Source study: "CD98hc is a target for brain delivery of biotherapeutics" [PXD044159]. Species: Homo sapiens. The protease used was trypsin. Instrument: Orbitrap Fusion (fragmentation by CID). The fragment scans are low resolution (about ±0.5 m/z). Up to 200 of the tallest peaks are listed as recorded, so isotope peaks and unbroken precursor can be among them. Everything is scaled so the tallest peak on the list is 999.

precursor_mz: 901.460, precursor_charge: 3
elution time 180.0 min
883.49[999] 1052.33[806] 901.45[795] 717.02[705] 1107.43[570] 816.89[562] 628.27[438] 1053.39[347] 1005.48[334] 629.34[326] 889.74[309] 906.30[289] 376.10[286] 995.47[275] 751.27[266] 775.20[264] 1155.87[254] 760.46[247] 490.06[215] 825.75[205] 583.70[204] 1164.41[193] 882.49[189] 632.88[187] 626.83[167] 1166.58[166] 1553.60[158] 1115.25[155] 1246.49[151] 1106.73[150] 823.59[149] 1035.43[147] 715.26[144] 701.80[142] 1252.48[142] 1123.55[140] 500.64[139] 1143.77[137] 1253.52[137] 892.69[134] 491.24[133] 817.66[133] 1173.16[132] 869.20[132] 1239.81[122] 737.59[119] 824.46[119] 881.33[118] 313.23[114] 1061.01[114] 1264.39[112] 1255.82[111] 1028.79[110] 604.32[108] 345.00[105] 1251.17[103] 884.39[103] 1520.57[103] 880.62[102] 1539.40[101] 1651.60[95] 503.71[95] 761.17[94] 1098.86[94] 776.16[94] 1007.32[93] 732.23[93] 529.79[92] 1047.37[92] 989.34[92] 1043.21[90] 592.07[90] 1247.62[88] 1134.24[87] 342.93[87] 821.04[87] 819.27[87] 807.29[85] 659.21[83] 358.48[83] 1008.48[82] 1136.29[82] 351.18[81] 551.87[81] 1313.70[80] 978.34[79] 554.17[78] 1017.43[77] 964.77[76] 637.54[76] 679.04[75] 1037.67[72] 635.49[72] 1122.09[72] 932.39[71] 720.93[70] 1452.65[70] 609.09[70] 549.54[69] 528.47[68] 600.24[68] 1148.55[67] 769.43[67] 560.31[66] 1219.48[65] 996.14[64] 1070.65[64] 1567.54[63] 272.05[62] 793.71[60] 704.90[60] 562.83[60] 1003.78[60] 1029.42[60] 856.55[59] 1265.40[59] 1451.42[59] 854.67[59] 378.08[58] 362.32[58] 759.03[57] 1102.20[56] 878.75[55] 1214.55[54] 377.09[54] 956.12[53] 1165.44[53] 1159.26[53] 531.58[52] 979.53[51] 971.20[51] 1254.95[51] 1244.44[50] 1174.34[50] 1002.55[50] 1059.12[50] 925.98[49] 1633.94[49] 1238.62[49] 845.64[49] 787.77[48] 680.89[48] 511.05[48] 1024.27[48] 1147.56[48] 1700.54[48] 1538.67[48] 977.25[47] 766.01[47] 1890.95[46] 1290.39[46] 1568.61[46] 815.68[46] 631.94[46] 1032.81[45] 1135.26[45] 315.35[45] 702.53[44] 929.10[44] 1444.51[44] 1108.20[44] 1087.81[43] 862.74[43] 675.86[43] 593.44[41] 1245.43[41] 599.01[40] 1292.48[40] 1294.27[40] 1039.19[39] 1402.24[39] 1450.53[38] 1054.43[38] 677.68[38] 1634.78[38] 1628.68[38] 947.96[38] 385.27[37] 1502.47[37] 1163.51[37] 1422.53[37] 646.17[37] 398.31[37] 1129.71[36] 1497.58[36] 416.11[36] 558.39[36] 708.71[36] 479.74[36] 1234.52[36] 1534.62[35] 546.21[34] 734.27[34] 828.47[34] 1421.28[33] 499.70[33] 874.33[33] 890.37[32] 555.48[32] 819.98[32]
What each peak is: y1 +K(+229.16) = 376.10 | y2 +N = 490.06 | y4 +NF = 751.27 | y6 +DE = 995.47 | y7 +G = 1052.33 | y9 +SI = 1252.48 | y9++ = 626.83 | y18++ = 1143.77 | b2 +(+229.16)-AD = 416.11 | b4 +LV = 628.27 | b5 +F = 775.20 | b6 +M = 906.30 | b7 +V = 1005.48 | b10 +DGS = 1264.39 | b10++ = 632.88 | b11 +W = 1450.53 | b13++ +SI = 825.75 | b18++ = 1107.43 | b19++ +N = 1164.41 | y4-NH3 = 734.27 | y6-NH3 = 978.34 | y14-H2O++ = 889.74 | b10-H2O = 1246.49 | b11-H2O++ = 717.02 | b12-H2O++ = 760.46 | b13-H2O++ = 816.89 | y1 isotope = 377.09 | b5 isotope = 776.16 | y6-NH3 isotope = 979.53 | y7 isotope = 1053.39 | b10-H2O isotope = 1247.62 | y9 isotope = 1253.52 | b10 isotope = 1265.40
Candidate sequences:
1) (+229.16)-ADLVFMVDGSWSIGDENFNK(+229.16) (0.99)
Monoisotopic mass: 2701.3463 Da; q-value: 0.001; Protein's organism: Homo sapiens